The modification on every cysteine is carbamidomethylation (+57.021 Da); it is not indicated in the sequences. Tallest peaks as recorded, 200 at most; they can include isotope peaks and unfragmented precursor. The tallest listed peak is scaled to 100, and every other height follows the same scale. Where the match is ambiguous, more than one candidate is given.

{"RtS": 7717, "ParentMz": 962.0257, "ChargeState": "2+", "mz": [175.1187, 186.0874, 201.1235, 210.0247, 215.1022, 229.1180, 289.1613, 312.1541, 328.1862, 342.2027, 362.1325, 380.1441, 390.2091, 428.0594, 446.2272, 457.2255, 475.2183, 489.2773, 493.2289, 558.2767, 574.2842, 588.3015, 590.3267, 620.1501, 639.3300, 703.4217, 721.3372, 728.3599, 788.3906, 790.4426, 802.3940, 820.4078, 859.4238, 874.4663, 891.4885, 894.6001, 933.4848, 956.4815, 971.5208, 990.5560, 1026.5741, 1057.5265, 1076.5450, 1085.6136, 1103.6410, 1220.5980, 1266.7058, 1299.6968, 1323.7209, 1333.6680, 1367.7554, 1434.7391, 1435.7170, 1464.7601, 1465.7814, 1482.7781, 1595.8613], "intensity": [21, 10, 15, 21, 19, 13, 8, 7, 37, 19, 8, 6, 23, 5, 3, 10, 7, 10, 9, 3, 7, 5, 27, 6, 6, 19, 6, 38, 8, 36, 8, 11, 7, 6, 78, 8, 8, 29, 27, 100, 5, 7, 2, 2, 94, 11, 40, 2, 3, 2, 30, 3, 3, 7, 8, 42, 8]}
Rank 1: VDLLDTYIVTSITVTNR
ID confidence: 99%
Precursor error: +0.4 ppm | Bond coverage: 14 of 16 | Neutral mass: 1922.037 Da
Peak assignments:
| m/z | ion |
|---|---|
| 175.1187 | y1 +R |
| 289.1613 | y2 +N |
| 390.2091 | y3 +T |
| 489.2773 | y4 +V |
| 590.3267 | y5 +T |
| 790.4426 | y7 +SI |
| 891.4885 | y8 +T |
| 990.5560 | y9 +V |
| 1103.6410 | y10 +I |
| 1266.7058 | y11 +Y |
| 1367.7554 | y12 +T |
| 1482.7781 | y13 +D |
| 1595.8613 | y14 +L |
| 215.1022 | b2 +VD |
| 328.1862 | b3 +L |
| 820.4078 | b7 |
| 933.4848 | b8 +I |
| 874.4663 | y8-NH3 |
| 1464.7601 | y13-H2O |
| 639.3300 | b6-H2O |
| 802.3940 | b7-H2O |
| 201.1235 | int VT |
| 229.1180 | int DL |
| 342.2027 | int DLL |
| 362.1325 | int DTY-H2O |
| 380.1441 | int DTY |
| 457.2255 | int DLLD |
| 493.2289 | int LDTY |

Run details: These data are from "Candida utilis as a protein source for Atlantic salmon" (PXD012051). Organism(s): Salmo salar. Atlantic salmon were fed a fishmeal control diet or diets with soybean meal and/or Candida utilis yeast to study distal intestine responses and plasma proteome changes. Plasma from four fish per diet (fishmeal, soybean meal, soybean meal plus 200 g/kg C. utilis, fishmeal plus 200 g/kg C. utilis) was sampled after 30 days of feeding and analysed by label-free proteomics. Recorded for this sample: material: blood plasma. Peptides were produced with trypsin as the protease. Data acquired on Q Exactive.